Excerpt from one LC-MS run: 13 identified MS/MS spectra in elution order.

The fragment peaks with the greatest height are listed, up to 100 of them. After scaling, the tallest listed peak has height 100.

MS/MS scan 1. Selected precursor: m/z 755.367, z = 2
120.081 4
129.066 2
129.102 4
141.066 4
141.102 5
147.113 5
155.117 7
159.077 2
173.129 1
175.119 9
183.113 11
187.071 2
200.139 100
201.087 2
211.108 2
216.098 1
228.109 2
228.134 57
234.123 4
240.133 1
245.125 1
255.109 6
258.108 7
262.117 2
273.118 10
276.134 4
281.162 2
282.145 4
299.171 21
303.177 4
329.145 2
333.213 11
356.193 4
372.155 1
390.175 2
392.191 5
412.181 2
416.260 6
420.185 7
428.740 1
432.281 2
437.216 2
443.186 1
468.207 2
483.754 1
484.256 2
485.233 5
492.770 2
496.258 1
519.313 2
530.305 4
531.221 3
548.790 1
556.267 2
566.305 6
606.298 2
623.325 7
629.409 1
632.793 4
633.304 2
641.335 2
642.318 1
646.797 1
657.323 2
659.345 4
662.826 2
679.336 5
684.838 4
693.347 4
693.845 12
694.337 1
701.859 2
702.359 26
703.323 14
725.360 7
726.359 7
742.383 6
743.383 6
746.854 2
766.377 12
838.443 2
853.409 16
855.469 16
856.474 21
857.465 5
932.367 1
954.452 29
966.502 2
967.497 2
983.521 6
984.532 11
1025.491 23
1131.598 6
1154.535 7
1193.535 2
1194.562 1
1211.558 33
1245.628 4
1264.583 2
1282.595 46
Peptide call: NIAGEATSSC[Carbamidomethyl]SVSVK
Confidence: almost certain
Also possible: n/a
Calculated mass: 1508.7141 Da
Bonds covered: 11 of 14
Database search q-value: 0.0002
Precursor neutral mass: 1508.719 Da
Stretches of unproven order: N1-I2, S9-C10, S13-V14
Peaks accounted for:
129.066,AG internal
129.102,y(1)-H2O
147.113,y(1)
159.077,GE-CO internal
187.071,GE internal
200.139,a(2)
201.087,EA internal
211.108,b(2)-NH3
228.134,b(2)
258.108,AGE internal
281.162,b(3)-H2O
282.145,b(3)-NH3
299.171,b(3)
329.145,AGEA internal
333.213,y(3)
356.193,b(4)
432.281,y(4)
468.207,b(5)-NH3
485.233,b(5)
519.313,y(5)
556.267,b(6)
632.793,y(13)-H2O++
657.323,b(7)
746.854,prec-NH3++
766.377,y(7)
853.409,y(8)
954.452,y(9)
1025.491,y(10)
1154.535,y(11)
1211.558,y(12)
1264.583,y(13)-H2O
1282.595,y(13)

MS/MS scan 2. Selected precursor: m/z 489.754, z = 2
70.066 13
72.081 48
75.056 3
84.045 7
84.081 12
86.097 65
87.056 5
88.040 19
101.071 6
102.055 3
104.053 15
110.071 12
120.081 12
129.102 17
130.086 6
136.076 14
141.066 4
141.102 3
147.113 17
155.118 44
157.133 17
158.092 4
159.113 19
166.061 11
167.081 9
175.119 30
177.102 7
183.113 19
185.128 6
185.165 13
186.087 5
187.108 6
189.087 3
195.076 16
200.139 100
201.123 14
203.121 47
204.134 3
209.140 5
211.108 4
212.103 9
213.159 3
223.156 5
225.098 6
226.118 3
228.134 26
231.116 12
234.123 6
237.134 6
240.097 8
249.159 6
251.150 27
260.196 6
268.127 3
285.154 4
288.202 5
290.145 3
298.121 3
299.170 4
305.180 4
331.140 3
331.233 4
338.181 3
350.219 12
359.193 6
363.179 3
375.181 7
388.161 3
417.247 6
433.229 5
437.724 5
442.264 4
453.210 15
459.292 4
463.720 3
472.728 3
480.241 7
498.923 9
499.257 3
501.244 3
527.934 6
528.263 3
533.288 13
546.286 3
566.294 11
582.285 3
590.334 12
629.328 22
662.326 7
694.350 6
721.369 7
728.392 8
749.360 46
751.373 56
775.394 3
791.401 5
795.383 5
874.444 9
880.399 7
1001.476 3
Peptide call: NLGQIYDR
Confidence: almost certain
Also possible: n/a
Calculated mass: 977.4930 Da
Bonds covered: 6 of 7
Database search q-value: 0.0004
Precursor neutral mass: 977.493 Da
Stretches of unproven order: N1-L2
Peaks accounted for:
84.045,immonium Q-NH3
86.097,immonium L/I
87.056,a(1)
88.040,immonium D
101.071,immonium Q
136.076,immonium Y
158.092,y(1)-NH3
175.119,y(1)
200.139,a(2)
211.108,b(2)-NH3
228.134,b(2)
268.127,b(3)-NH3
285.154,b(3)
290.145,y(2)
299.170,LGQ internal
453.210,y(3)
566.294,y(4)
694.350,y(5)
751.373,y(6)
Likely interfering peptide: VMSEGLGMR, 2+, precursor 490.24. Ions: b(2) 231.116, y(3) 363.179, y(5) 533.288, y(6) 662.326, y(7) 749.360, y(8) 880.399

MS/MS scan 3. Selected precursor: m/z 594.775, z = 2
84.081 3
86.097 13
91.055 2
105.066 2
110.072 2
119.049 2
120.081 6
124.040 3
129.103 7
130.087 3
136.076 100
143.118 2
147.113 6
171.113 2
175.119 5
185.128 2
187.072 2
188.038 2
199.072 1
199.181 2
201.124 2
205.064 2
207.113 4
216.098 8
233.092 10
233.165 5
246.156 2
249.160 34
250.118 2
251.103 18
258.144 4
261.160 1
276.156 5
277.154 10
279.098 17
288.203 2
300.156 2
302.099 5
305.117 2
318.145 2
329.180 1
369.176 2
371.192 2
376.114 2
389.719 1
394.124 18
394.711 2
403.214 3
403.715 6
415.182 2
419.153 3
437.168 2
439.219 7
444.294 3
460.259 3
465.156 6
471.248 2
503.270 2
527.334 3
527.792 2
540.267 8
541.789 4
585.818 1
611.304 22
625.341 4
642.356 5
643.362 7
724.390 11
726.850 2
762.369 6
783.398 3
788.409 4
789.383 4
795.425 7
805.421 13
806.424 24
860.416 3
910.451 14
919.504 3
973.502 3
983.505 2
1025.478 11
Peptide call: YDDAIATYEK
Confidence: almost certain
Also possible: n/a
Calculated mass: 1187.5346 Da
Bonds covered: 9 of 9
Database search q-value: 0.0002
Precursor neutral mass: 1187.535 Da
Stretches of unproven order: none
Peaks accounted for:
84.081,immonium K-NH3
86.097,immonium L/I
129.103,y(1)-H2O
130.087,y(1)-NH3
136.076,immonium Y
147.113,y(1)
185.128,AI internal
187.072,DA internal
251.103,a(2)
258.144,y(2)-H2O
276.156,y(2)
279.098,b(2)
300.156,DAI internal
302.099,DDA internal
371.192,DAIA internal
376.114,b(3)-H2O
394.124,b(3)
415.182,DDAI internal
439.219,y(3)
540.267,y(4)
611.304,y(5)
724.390,y(6)
795.425,y(7)
910.451,y(8)
1025.478,y(9)

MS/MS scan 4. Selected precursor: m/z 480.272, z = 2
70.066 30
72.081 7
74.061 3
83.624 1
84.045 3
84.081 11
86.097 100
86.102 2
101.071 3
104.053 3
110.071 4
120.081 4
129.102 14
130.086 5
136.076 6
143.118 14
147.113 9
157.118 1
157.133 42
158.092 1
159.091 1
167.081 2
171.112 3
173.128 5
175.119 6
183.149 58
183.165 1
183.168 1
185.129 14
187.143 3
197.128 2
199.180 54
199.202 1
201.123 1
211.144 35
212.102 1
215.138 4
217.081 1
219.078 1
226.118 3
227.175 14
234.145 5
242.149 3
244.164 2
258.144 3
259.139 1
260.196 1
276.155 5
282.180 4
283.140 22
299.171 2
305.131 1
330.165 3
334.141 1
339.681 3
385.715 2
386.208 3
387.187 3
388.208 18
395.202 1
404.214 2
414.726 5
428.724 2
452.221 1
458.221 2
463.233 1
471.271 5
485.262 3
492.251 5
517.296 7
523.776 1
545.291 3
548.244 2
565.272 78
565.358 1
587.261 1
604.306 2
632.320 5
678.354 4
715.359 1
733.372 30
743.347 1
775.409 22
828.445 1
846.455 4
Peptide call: LLTDLQEK
Confidence: almost certain
Also possible: n/a
Calculated mass: 958.5335 Da
Bonds covered: 7 of 7
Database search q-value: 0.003
Precursor neutral mass: 958.529 Da
Stretches of unproven order: none
Peaks accounted for:
74.061,immonium T
84.045,immonium E-H2O
84.081,immonium K-NH3
86.097,immonium L/I
101.071,immonium Q
129.102,y(1)-H2O
130.086,y(1)-NH3
147.113,y(1)
199.180,a(2)
227.175,b(2)
258.144,y(2)-H2O
276.155,y(2)
330.165,LTD internal
387.187,y(3)-NH3
404.214,y(3)
414.726,y(7)-H2O++
458.221,TDLQ internal
471.271,prec-H2O++
517.296,y(4)
632.320,y(5)
715.359,y(6)-H2O
733.372,y(6)
828.445,y(7)-H2O
846.455,y(7)

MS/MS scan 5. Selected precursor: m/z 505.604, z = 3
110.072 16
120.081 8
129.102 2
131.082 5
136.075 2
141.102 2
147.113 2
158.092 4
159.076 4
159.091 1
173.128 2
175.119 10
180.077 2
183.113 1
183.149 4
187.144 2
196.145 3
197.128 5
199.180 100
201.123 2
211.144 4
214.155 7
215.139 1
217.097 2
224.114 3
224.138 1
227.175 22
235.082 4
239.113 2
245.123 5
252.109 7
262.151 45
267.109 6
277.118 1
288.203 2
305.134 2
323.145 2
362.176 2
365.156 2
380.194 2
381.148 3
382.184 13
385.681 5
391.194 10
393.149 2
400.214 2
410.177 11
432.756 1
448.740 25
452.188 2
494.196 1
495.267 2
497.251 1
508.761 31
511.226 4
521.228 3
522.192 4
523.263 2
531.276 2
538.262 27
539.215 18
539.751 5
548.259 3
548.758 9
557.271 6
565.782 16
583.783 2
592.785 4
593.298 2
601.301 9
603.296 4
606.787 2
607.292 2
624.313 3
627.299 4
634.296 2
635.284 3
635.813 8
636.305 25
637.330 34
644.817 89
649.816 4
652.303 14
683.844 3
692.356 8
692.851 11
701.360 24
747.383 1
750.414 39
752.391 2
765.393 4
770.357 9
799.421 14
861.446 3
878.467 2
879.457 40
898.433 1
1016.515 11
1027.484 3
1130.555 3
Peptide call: LLSANHEIVFESR
Confidence: almost certain
Also possible: n/a
Calculated mass: 1513.7889 Da
Bonds covered: 12 of 12
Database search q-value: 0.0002
Precursor neutral mass: 1513.790 Da
Stretches of unproven order: none
Peaks accounted for:
110.072,immonium H
120.081,immonium F
131.082,SA-CO internal
158.092,y(1)-NH3
159.076,SA internal
173.128,LS-CO internal
175.119,y(1)
183.113,LS-H2O internal
199.180,a(2)
201.123,LS internal
224.114,NH-CO internal
227.175,b(2)
239.113,HE-CO internal
245.123,y(2)-NH3
252.109,NH internal
262.151,y(2)
267.109,HE internal
277.118,FE internal
323.145,ANH internal
380.194,HEI internal
391.194,y(3)
410.177,SANH internal
452.188,ANHE internal
508.761,y(8)++
538.262,y(4)
557.271,y(9)-NH3++
565.782,y(9)++
592.785,y(10)-NH3++
601.301,y(10)++
635.813,y(11)-H2O++
636.305,y(11)-NH3++
637.330,y(5)
644.817,y(11)++
692.356,y(12)-H2O++
692.851,y(12)-NH3++
701.360,y(12)++
747.383,b(7)-H2O
750.414,y(6)
765.393,b(7)
861.446,b(8)-NH3
878.467,b(8)
879.457,y(7)
1016.515,y(8)
1130.555,y(9)

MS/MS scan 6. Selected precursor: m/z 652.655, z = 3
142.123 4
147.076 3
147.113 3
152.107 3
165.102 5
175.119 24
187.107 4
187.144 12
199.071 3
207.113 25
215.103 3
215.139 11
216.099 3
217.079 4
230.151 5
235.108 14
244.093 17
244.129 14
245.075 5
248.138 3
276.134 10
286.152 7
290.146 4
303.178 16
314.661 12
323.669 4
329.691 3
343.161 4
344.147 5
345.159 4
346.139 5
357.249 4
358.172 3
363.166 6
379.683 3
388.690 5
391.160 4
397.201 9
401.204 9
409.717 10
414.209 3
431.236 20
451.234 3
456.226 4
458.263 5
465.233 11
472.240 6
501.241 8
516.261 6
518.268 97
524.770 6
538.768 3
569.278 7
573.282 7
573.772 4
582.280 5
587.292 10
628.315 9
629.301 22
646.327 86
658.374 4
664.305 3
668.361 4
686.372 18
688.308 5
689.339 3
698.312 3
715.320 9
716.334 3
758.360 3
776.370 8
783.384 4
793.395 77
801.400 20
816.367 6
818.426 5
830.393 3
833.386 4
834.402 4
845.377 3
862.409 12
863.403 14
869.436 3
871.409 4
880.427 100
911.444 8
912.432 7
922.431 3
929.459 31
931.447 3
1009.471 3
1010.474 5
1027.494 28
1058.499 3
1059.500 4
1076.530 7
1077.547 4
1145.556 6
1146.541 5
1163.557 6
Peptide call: LTKDEVDQFSFQSQQR
Confidence: almost certain
Also possible: n/a
Calculated mass: 1954.9385 Da
Bonds covered: 12 of 15
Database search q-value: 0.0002
Precursor neutral mass: 1954.943 Da
Stretches of unproven order: L1-T2, K3-D4, E5-V6
Peaks accounted for:
175.119,y(1)
187.107,VD-CO internal
187.144,a(2)
207.113,FS-CO internal
215.103,VD internal
215.139,b(2)
216.099,QS internal
230.151,TK internal
235.108,FS internal
244.093,DQ internal
244.129,KD internal
245.075,DE internal
248.138,QF-CO internal
276.134,QF internal
286.152,y(2)-NH3
303.178,y(2)
314.661,y(5)-H2O++
323.669,y(5)++
343.161,VDQ internal
344.147,DEV internal
363.166,QFS internal
388.690,y(6)-NH3++
391.160,DQF internal
397.201,y(6)++
401.204,b(7)++
414.209,y(3)-NH3
431.236,y(3)
456.226,b(8)-H2O++
458.263,b(4)
465.233,b(8)++
472.240,KDEV internal
501.241,y(4)-NH3
518.268,y(4)
538.768,b(9)++
569.278,y(9)-H2O++
573.282,b(10)-H2O++
573.772,b(10)-NH3++
582.280,b(10)++
628.315,y(5)-H2O
629.301,y(5)-NH3
646.327,y(5)
658.374,a(6)
668.361,b(6)-H2O
686.372,b(6)
776.370,y(6)-NH3
783.384,b(7)-H2O
793.395,y(6)
801.400,b(7)
862.409,y(7)-H2O
863.403,y(7)-NH3
871.409,y(14)++
880.427,y(7)
911.444,b(8)-H2O
912.432,b(8)-NH3
929.459,b(8)
1010.474,y(8)-NH3
1027.494,y(8)
1059.500,b(9)-NH3
1076.530,b(9)
1145.556,b(10)-H2O
1146.541,b(10)-NH3
1163.557,b(10)

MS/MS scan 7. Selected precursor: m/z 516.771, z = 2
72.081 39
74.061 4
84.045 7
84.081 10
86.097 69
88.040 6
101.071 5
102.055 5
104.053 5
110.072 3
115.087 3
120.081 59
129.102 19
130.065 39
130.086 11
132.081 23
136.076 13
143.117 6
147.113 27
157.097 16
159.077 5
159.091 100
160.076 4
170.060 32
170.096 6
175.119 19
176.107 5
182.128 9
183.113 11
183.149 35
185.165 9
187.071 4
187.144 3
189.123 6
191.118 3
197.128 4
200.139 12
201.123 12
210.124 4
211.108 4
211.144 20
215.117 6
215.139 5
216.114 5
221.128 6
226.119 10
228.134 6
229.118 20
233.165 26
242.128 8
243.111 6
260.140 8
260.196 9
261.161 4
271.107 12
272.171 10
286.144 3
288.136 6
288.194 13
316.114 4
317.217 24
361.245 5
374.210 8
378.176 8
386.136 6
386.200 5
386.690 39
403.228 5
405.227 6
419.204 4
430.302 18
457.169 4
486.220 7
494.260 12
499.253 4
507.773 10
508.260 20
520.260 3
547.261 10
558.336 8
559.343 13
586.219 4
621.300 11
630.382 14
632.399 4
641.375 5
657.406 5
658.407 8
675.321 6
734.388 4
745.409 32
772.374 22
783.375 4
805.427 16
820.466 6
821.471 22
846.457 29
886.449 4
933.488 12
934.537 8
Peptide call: WTDAELGIK
Confidence: almost certain
Also possible: n/a
Calculated mass: 1031.5288 Da
Bonds covered: 8 of 8
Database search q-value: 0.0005
Precursor neutral mass: 1031.527 Da
Stretches of unproven order: none
Peaks accounted for:
74.061,immonium T
84.045,immonium E-H2O
84.081,immonium K-NH3
86.097,immonium L/I
88.040,immonium D
102.055,immonium E
129.102,y(1)-H2O
130.086,y(1)-NH3
147.113,y(1)
159.091,immonium W
260.140,a(2)
260.196,y(2)
288.136,b(2)
316.114,DAE internal
317.217,y(3)
430.302,y(4)
508.260,prec-NH3++
559.343,y(5)
630.382,y(6)
745.409,y(7)
846.457,y(8)

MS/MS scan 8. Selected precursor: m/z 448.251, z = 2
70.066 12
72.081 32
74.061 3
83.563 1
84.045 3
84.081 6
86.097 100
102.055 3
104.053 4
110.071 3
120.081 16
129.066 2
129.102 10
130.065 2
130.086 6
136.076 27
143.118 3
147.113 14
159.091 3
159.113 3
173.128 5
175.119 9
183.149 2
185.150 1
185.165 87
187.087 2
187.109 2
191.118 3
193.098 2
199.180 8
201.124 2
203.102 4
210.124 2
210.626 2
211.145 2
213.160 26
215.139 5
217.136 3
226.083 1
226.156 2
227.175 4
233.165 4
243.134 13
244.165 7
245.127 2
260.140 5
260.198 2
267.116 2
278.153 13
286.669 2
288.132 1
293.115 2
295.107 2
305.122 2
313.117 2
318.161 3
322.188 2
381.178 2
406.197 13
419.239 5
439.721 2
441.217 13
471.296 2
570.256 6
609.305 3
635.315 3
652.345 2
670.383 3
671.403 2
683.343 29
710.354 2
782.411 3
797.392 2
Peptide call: LVLEYMK
Confidence: almost certain
Also possible: n/a
Calculated mass: 894.4885 Da
Bonds covered: 6 of 6
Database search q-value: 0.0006
Precursor neutral mass: 894.487 Da
Stretches of unproven order: none
Peaks accounted for:
72.081,immonium V
84.045,immonium E-H2O
84.081,immonium K-NH3
86.097,immonium L/I
102.055,immonium E
104.053,immonium M
129.102,y(1)-H2O
130.086,y(1)-NH3
136.076,immonium Y
147.113,y(1)
185.165,a(2)
213.160,b(2)
215.139,LE-CO internal
243.134,LE internal
260.140,y(2)-H2O
278.153,y(2)
293.115,EY internal
406.197,LEY internal
441.217,y(3)
570.256,y(4)
683.343,y(5)
782.411,y(6)

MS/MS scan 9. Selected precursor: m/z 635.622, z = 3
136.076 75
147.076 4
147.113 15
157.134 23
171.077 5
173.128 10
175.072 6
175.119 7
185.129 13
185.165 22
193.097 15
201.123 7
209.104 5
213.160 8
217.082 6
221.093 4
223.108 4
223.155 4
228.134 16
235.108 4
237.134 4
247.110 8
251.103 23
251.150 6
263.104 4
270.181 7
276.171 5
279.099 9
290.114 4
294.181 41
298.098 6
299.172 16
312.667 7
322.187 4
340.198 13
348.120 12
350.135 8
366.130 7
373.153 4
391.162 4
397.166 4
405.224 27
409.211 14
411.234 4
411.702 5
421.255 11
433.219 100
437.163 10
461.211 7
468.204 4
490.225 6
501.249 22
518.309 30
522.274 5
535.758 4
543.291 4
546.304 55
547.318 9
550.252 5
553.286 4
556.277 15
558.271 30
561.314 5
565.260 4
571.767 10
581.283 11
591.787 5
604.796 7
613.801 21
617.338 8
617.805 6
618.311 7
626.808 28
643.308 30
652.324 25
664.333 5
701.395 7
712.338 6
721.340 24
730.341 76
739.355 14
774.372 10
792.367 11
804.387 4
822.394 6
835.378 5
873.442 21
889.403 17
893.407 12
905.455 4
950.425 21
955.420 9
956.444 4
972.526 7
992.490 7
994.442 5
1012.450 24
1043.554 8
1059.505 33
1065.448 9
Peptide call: ALVHC[Carbamidomethyl]ASTDGYSSFDFK
Confidence: almost certain
Also possible: n/a
Calculated mass: 1903.8411 Da
Bonds covered: 14 of 16
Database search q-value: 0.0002
Precursor neutral mass: 1903.844 Da
Stretches of unproven order: A1-L2, V3-H4
Peaks accounted for:
136.076,immonium Y
147.113,y(1)
157.134,a(2)
185.129,b(2)
276.171,y(2)-H2O
294.181,y(2)
350.135,SFD internal
397.166,VHC[Carbamidomethyl] internal
409.211,y(3)
411.702,b(8)-H2O++
421.255,b(4)
468.204,VHC[Carbamidomethyl]A internal
556.277,y(4)
581.283,b(5)
643.308,y(5)
652.324,b(6)
721.340,b(7)-H2O
730.341,y(6)
739.355,b(7)
822.394,b(8)-H2O
893.407,y(7)
950.425,y(8)
994.442,b(10)-H2O
1012.450,b(10)
1065.448,y(9)

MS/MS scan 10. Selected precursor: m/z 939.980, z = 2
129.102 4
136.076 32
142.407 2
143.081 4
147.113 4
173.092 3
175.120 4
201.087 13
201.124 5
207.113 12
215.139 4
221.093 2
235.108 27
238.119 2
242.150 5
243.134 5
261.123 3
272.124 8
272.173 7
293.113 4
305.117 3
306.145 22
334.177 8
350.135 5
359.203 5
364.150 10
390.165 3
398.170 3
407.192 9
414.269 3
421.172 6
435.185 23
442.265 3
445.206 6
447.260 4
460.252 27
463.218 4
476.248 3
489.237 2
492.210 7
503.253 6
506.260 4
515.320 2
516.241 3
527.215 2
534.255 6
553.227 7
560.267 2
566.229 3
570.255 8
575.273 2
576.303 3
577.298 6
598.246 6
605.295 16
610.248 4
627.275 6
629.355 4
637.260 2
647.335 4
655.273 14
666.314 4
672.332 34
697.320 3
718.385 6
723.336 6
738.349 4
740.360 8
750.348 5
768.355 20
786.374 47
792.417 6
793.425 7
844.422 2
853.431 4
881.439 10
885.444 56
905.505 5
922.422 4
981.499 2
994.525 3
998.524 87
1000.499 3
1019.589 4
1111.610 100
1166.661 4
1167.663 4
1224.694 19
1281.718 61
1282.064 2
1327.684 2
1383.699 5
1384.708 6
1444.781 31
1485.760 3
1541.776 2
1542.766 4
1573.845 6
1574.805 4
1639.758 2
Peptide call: YAAEYGIIIVNPDTSPR
Confidence: almost certain
Also possible: n/a
Calculated mass: 1877.9523 Da
Bonds covered: 15 of 16
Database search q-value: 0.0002
Precursor neutral mass: 1877.945 Da
Stretches of unproven order: Y1-A2
Peaks accounted for:
136.076,immonium Y
143.081,AA internal
173.092,AE-CO internal
175.120,y(1)
201.087,AE internal
207.113,a(2)
221.093,YG internal
235.108,b(2)
272.124,AAE internal
272.173,y(2)
293.113,EY internal
306.145,b(3)
334.177,YGI internal
350.135,EYG internal
359.203,y(3)
364.150,AEY internal
407.192,a(4)
421.172,AEYG internal
435.185,b(4)
447.260,YGII internal
460.252,y(4)
463.218,EYGI internal
570.255,a(5)
575.273,y(5)
598.246,b(5)
627.275,a(6)
637.260,b(6)-H2O
655.273,b(6)
672.332,y(6)
740.360,a(7)
750.348,b(7)-H2O
768.355,b(7)
786.374,y(7)
881.439,b(8)
885.444,y(8)
981.499,y(9)-NH3
994.525,b(9)
998.524,y(9)
1111.610,y(10)
1224.694,y(11)
1281.718,y(12)
1444.781,y(13)

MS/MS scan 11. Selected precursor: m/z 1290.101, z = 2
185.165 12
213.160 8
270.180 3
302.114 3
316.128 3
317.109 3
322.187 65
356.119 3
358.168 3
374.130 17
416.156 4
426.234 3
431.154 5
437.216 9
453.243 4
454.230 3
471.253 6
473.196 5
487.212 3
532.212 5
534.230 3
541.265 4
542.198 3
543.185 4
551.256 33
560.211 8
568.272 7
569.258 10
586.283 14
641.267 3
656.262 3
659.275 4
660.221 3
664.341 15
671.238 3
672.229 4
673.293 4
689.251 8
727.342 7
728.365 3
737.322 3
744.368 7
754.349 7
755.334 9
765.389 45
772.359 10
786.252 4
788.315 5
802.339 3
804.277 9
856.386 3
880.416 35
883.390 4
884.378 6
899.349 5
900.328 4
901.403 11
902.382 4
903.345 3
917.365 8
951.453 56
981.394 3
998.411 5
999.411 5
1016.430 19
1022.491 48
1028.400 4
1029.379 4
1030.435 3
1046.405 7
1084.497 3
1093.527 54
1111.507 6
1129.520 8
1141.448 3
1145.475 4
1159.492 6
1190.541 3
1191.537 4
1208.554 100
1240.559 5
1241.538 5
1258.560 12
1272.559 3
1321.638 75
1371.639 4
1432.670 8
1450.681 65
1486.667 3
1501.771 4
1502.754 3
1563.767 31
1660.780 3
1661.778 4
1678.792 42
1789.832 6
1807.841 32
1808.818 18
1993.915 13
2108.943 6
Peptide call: LVGSNDWEDLEIDAAADTINDFR
Confidence: almost certain
Also possible: n/a
Calculated mass: 2578.1823 Da
Bonds covered: 19 of 22
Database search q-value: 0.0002
Precursor neutral mass: 2578.187 Da
Stretches of unproven order: L1-V2, S4-N5, F22-R23
Peaks accounted for:
185.165,a(2)
213.160,b(2)
270.180,b(3)
302.114,DW internal
316.128,WE internal
317.109,SND internal
322.187,y(2)
374.130,GSND internal
416.156,NDW internal
431.154,DWE internal
437.216,y(3)
453.243,b(5)-H2O
454.230,b(5)-NH3
471.253,b(5)
534.230,y(4)-NH3
551.256,y(4)
568.272,b(6)-H2O
569.258,b(6)-NH3
586.283,b(6)
664.341,y(5)
744.368,a(7)
754.349,b(7)-H2O
755.334,b(7)-NH3
765.389,y(6)
772.359,b(7)
880.416,y(7)
883.390,b(8)-H2O
884.378,b(8)-NH3
901.403,b(8)
951.453,y(8)
999.411,b(9)-NH3
1016.430,b(9)
1022.491,y(9)
1093.527,y(10)
1111.507,b(10)-H2O
1129.520,b(10)
1190.541,y(11)-H2O
1191.537,y(11)-NH3
1208.554,y(11)
1240.559,b(11)-H2O
1241.538,b(11)-NH3
1258.560,b(11)
1321.638,y(12)
1371.639,b(12)
1432.670,y(13)-H2O
1450.681,y(13)
1486.667,b(13)
1563.767,y(14)
1660.780,y(15)-H2O
1661.778,y(15)-NH3
1678.792,y(15)
1789.832,y(16)-H2O
1807.841,y(16)
1993.915,y(17)
2108.943,y(18)

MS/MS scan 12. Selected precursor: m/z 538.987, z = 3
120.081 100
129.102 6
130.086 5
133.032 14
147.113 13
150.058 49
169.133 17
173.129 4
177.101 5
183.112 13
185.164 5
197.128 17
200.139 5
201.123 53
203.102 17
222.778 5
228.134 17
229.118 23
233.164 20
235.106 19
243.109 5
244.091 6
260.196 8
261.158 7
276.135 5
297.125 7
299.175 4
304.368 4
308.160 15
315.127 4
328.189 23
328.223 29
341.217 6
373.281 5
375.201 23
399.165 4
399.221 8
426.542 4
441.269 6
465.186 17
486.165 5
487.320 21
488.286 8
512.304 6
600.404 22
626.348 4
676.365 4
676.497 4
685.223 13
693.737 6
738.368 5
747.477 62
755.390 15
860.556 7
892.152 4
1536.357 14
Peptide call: LDVLANELFINLLK
Confidence: almost certain
Also possible: n/a
Calculated mass: 1613.9392 Da
Bonds covered: 12 of 13
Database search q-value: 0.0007
Precursor neutral mass: 1613.939 Da
Stretches of unproven order: L1-D2
Peaks accounted for:
120.081,immonium F
129.102,y(1)-H2O
130.086,y(1)-NH3
147.113,y(1)
200.139,IN-CO internal
201.123,a(2)
228.134,IN internal
229.118,b(2)
233.164,LF-CO internal
244.091,NE internal
260.196,y(2)
261.158,LF internal
315.127,ANE internal
328.189,b(3)
341.217,INL internal
373.281,y(3)
375.201,FIN internal
399.221,DVLA internal
441.269,b(4)
487.320,y(4)
488.286,LFIN internal
512.304,b(5)
600.404,y(5)
626.348,b(6)
738.368,b(7)-NH3
747.477,y(6)
755.390,b(7)
860.556,y(7)

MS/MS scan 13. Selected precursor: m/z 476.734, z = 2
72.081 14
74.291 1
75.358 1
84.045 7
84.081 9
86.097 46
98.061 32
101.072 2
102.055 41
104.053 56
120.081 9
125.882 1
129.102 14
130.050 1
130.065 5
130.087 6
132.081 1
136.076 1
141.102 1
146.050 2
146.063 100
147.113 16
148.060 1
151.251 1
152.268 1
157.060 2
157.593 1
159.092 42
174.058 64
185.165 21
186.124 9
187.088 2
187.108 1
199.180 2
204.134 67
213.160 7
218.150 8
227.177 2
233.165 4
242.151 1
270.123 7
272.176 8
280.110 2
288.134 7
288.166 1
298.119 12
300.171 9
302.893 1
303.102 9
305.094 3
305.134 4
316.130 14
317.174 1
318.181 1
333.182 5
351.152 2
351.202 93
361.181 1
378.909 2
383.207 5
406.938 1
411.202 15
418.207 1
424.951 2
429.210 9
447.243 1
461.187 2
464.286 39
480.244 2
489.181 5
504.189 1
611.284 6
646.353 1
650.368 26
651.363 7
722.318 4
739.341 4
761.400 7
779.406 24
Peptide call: [Acetyl]-MEWLFGK
Confidence: almost certain
Also possible: n/a
Calculated mass: 951.4524 Da
Bonds covered: 6 of 6
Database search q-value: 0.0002
Precursor neutral mass: 951.453 Da
Stretches of unproven order: none
Peaks accounted for:
84.045,immonium E-H2O
84.081,immonium K-NH3
86.097,immonium L/I
102.055,immonium E
104.053,immonium M
120.081,immonium F
129.102,y(1)-H2O
130.087,y(1)-NH3
146.063,a(1)
147.113,y(1)
159.092,immonium W
174.058,b(1)
186.124,y(2)-H2O
187.108,y(2)-NH3
204.134,y(2)
272.176,WL-CO internal
288.134,EW-CO internal
298.119,EW-H2O internal
300.171,WL internal
303.102,b(2)
316.130,EW internal
317.174,y(5)-NH3++
318.181,LFG internal
351.202,y(3)
411.202,EWL-H2O internal
429.210,EWL internal
461.187,a(3)
464.286,y(4)
489.181,b(3)
650.368,y(5)
761.400,y(6)-H2O
779.406,y(6)

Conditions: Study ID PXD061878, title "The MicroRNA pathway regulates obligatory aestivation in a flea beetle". The sample derives from Psylliodes chrysocephalus. Whole bodies of four females pooled, urea/thiourea extraction, chloroform/methanol precipitation, trypsin digestion in RapiGest, C18 StageTip cleanup; nano-LC reversed phase on Q Exactive HF, data-dependent top-10 HCD, label-free quantification in MaxQuant. Conditions of this sample: material: whole body, adult females (pool of 4). The peptides result from digestion with trypsin. MS2 fragmentation method: HCD.